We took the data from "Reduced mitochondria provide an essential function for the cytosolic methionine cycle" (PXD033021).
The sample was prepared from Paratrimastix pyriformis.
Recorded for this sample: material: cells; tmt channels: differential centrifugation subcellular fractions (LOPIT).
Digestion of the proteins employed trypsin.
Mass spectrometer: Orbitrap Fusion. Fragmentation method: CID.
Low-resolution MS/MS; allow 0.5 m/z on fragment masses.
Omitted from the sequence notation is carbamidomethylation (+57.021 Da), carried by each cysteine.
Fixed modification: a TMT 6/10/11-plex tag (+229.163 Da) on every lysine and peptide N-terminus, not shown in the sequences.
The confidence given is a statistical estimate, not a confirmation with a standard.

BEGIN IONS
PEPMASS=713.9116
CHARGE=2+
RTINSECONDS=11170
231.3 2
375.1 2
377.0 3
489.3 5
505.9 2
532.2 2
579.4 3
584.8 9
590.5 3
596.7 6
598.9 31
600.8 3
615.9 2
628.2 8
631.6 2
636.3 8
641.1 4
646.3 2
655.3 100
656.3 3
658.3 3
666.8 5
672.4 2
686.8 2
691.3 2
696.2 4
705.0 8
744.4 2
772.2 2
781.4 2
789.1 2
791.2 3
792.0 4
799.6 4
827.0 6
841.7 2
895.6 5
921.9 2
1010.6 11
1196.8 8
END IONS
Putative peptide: GLDLPAVDWIV, probability 0.90
Elemental formula: C65[13C]4H108N13[15N]O18
Bonds covered: 4 of 10
Protein: ATP-dependent RNA helicase (PAPYR_5797, A0ABQ8UGN2)
Protein positions: 692-702
Measured neutral mass: 1425.809 Da
Specificity: one end was not made by the enzyme
Assignments:
m/z 231.3: y2+
m/z 532.2: y4+
m/z 628.2: b4+
m/z 705.0: p-H2O++
m/z 781.4: y7-H2O+
m/z 799.6: y7+
m/z 895.6: b7+
m/z 1010.6: b8+
m/z 1196.8: b9+